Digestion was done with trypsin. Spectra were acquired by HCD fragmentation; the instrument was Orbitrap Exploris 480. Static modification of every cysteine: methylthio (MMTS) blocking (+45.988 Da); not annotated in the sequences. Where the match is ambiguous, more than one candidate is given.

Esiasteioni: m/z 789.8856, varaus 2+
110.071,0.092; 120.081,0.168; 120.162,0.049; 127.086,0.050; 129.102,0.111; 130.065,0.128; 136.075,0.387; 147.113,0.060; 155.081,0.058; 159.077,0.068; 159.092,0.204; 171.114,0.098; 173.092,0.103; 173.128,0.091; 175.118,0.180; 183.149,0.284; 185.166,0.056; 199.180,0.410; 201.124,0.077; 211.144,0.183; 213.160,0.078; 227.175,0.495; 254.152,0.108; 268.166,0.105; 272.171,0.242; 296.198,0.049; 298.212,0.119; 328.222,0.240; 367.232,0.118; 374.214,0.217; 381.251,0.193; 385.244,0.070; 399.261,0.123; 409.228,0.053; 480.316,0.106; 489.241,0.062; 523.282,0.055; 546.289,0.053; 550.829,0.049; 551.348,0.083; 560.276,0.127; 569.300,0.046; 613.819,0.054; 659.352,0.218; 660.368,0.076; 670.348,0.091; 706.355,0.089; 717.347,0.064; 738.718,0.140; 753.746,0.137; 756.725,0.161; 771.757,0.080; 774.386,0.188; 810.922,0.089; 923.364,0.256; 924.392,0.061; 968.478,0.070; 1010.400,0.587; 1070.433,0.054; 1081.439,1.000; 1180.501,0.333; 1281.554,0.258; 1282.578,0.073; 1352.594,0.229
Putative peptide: LLATVASCDAVDAQR
Posterior probability: 99%
Other contenders: n/a
Calculated mass: 1577.7542 Da | Error: +1.6 ppm | Bond coverage: 10 of 14 | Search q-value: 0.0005 | Precursor neutral mass: 1577.757 Da | Order not fixed by the main ion series: C8-D9, A10-V11, A13-Q14
Peak labels: 175.118 y1; 374.214 y3; 489.241 y4; 659.352 y6; 923.364 y8; 1010.400 y9; 1081.439 y10; 1180.501 y11; 1281.554 y12; 1352.594 y13; 227.175 b2; 298.212 b3; 399.261 b4; 381.251 b4-H2O; 480.316 b5-H2O; 199.180 a2; 155.081 internal AT-H2O; 159.077 internal AS; 171.114 internal VA; 173.092 internal AT; 173.128 internal TV-CO; 201.124 internal TV; 385.244 internal LATV